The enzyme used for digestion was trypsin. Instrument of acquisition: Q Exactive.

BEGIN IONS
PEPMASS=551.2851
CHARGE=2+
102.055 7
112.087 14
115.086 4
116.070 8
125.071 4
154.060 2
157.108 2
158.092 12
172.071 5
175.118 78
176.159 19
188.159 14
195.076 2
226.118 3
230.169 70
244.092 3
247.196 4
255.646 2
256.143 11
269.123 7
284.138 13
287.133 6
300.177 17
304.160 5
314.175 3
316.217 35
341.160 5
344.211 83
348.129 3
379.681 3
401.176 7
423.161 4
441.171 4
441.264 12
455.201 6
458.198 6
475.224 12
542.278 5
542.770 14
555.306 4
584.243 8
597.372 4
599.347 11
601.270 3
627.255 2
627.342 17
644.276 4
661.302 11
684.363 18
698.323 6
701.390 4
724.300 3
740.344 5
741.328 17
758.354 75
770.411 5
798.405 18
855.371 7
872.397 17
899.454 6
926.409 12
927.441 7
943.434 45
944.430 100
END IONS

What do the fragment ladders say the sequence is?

The precursor at m/z 551.2851 with charge 2+ has a neutral mass of 1100.556 Da.

y ladder from the C-terminus, baseline water + proton = 19.018:
y1 175.118: +156.100 = R
y2 304.160: +129.042 = E
y4 475.224: +171.064 = a gap that fits G + N (order open)
y5 661.302: +186.078 = W
y6 758.354: +97.052 = P
Going from the last y ion to the whole peptide (MH+): 343.21 = N with the terminal +229.16

Beginning at a proton (1.007), read the b ions from the N-terminus:
b1 344.211: +343.204 = N with the terminal +229.16
b2 441.264: +97.053 = P
b3 627.342: +186.078 = W
b4 684.363: +57.021 = G
b5 798.405: +114.042 = N
b6 927.441: +129.036 = E
From the last b ion up to MH+ less water: 156.11 = R

The assignment is [+229.1629]-NPWGNER, and calculation gives its mass as 1100.557 Da.

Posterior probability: 99%
What each peak is:
102.055,imm E
112.087,imm R-NH3
157.108,y1-H2O
158.092,y1-NH3
172.071,int(GN)
175.118,y1
230.169,intact tag
244.092,int(NE)
256.143,int(PW-CO)
284.138,int(PW)
287.133,y2-NH3
304.160,y2
316.217,a1
341.160,int(PWG)
344.211,b1
379.681,y6 2+
401.176,y3-NH3
441.264,b2
455.201,int(PWGN)
458.198,y4-NH3
475.224,y4
542.278,p-H2O 2+
542.770,p-NH3 2+
584.243,int(PWGNE)
599.347,a3
627.342,b3
644.276,y5-NH3
661.302,y5
684.363,b4
740.344,y6-H2O
741.328,y6-NH3
758.354,y6
770.411,a5
798.405,b5
899.454,a6
927.441,b6